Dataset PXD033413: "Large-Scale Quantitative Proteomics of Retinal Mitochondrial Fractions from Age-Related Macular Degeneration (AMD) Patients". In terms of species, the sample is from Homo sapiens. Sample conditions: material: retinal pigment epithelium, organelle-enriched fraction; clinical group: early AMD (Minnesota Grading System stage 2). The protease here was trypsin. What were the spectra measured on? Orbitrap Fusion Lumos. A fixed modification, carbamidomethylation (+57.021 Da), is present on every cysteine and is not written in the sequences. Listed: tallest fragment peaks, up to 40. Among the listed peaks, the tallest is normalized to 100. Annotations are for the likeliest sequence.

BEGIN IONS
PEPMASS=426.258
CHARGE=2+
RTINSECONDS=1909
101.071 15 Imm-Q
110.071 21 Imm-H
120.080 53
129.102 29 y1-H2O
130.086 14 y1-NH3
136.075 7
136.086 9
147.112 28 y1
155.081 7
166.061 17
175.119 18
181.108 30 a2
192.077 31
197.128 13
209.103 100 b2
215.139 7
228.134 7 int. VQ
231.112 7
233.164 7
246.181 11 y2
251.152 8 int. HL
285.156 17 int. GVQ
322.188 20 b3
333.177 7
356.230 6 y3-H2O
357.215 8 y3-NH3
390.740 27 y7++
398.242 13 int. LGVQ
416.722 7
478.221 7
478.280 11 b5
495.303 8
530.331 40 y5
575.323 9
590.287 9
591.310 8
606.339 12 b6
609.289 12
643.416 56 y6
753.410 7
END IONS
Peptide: AHLGVQVK (confidence 0.99)
Mods: none | Intensity explained: 65% | Bonds covered: 6 of 7 | Taxon: Homo sapiens | Termini: one end was not made by the enzyme | Order not fixed by the main ion series: G4-V5